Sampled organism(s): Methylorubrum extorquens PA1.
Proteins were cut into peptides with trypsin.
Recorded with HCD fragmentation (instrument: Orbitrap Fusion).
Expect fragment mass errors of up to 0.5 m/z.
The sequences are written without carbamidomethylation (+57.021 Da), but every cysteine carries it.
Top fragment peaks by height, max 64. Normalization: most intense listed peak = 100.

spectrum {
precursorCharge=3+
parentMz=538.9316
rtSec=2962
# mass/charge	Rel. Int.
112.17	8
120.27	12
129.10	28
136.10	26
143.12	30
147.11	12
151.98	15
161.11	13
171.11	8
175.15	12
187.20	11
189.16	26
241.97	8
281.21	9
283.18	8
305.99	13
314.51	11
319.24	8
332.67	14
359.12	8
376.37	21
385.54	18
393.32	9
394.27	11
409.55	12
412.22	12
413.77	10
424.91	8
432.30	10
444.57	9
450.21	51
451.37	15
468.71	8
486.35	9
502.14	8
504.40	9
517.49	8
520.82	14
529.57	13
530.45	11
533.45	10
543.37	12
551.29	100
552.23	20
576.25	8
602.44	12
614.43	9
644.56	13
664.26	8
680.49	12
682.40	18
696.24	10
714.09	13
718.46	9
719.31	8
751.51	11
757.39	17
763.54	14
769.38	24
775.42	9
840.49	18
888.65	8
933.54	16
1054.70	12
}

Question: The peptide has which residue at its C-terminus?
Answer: Arginine, i.e. R.

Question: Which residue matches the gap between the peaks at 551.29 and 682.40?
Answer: Gap 131.11: methionine (M), residue mass 131.04.

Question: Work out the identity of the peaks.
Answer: y1 (175.15) | y3 (393.32) | y4 (450.21) | y5 (551.29) | y6 (682.40) | y7 (769.38) | y7²⁺ (385.54) | y8 (840.49) | y10 (1054.70) | y13²⁺ (714.09) | b2 (189.16) | b5²⁺ (281.21) | b7 (775.42) | b9 (933.54) | y4-H2O (432.30) | y6-H2O (664.26) | b2-H2O (171.11) | a2 (161.11) | y14²⁺ or b7-H2O (757.39) | imm(F) (120.27) | y4 13C (451.37) | y5 13C (552.23)

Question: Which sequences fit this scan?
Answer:
* TSEDKTIASMTGFAR [0.99]

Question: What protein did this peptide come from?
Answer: YicC family protein (TK0001_3933, A0A2N9AT65), residues 9 to 23.

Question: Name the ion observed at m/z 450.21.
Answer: The ion y4 gives the peak at m/z 450.21; it corresponds to the last 4 residues (GFAR), charge 1+.